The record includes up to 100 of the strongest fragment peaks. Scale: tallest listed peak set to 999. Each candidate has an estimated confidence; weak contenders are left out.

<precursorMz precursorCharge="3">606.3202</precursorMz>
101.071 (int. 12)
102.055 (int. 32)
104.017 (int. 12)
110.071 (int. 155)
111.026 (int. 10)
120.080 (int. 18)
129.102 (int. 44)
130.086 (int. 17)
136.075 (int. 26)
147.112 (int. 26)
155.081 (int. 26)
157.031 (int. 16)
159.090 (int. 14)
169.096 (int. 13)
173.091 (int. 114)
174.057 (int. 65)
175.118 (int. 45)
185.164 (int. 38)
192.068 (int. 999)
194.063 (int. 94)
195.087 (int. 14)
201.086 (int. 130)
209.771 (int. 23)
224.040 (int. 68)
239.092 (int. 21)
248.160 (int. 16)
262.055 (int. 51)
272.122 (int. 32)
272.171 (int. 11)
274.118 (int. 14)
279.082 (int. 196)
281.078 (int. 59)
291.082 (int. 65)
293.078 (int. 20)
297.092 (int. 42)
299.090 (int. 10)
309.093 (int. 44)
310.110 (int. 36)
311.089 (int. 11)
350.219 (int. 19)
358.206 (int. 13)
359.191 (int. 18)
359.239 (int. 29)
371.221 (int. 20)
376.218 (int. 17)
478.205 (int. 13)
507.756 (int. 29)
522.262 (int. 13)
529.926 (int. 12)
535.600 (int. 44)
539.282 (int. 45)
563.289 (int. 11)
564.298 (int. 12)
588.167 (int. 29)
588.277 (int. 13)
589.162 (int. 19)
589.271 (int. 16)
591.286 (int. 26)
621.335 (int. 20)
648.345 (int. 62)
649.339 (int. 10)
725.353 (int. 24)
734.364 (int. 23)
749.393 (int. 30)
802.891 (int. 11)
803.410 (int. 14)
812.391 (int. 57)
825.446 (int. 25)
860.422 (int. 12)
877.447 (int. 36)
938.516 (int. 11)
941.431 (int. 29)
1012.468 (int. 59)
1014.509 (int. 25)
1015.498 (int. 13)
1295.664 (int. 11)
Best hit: IVHGDPALHQQFDAIR [99%]
Chemical formula: C81H125N25O23 | Calculated mass: 1815.9380 Da | Intensity explained: 19% | Bonds covered: 10 of 15 | Order not fixed by the main ion series: I1-V2, G4-D5, P6-A7, F12-D13, A14-I15
What each peak is: 101.071 is imm Q, 110.071 is imm H, 120.080 is imm F, 175.118 is y1, 185.164 is a2, 350.219 is b3, 359.239 is y3, 507.756 is y8 2+, 522.262 is b5, 535.600 is y14 3+, 564.298 is y9 2+, 621.335 is y5, 648.345 is y11 2+, 725.353 is y13-H2O 2+, 734.364 is y13 2+, 749.393 is y6, 802.891 is y14 2+, 860.422 is y7-NH3, 877.447 is y7, 1014.509 is y8, 1295.664 is y11
Apparently also in the isolation window: AEAESWYQTK/2 at m/z 606.78, with 147.112 is y1, 201.086 is b2, 248.160 is y2, 272.122 is b3, 376.218 is y3, 539.282 is y4, 812.391 is y6, 941.431 is y7, 1012.468 is y8

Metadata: Proteolytic enzyme: trypsin. MS used: Q Exactive HF.